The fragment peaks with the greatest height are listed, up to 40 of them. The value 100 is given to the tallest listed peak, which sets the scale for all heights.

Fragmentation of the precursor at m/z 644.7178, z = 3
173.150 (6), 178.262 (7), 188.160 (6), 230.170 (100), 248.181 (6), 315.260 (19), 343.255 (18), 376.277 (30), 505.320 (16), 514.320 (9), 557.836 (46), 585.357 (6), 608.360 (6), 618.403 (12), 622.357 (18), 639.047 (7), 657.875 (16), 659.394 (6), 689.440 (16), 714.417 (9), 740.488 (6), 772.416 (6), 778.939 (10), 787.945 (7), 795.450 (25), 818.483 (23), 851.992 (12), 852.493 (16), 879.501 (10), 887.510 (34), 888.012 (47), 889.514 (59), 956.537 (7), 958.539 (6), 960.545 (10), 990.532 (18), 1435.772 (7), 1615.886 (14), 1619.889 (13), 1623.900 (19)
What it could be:
* (tmt)-IGNAK(tmt)GDEALEK(tmt) - 99%
PTMs: a TMT 6/10/11-plex tag on the N-terminus, a TMT 6/10/11-plex tag on K5 and a TMT 6/10/11-plex tag on K12; Calculated mass: 1931.1296 Da; Mass error: +1.0 ppm; Matched intensity: 56%; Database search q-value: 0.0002; Residues whose order the peaks leave open: G2-N3, G6-D7
Peak assignments: {"whole tag": 230.170, "a1": 315.260, "b1": 343.255, "y1": 376.277, "y2": 505.320, "b3": 514.320, "b7(2+)": 557.836, "b4": 585.357, "y3": 618.403, "b8(2+)": 622.357, "precursor-17(3+)": 639.047, "b9(2+)": 657.875, "y4": 689.440, "b10(2+)": 714.417, "b11(2+)": 778.939, "y11(2+)": 795.450, "y5": 818.483, "y7": 990.532}

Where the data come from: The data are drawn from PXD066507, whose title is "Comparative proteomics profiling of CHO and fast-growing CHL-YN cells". Derived from Cricetulus griseus. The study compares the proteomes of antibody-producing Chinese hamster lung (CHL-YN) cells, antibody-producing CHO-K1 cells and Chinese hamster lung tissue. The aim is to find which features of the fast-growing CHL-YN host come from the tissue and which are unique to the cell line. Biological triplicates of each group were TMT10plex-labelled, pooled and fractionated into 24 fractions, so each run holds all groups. Protein cleavage by trypsin. MS2 spectra: HCD, acquired on Orbitrap Fusion Lumos.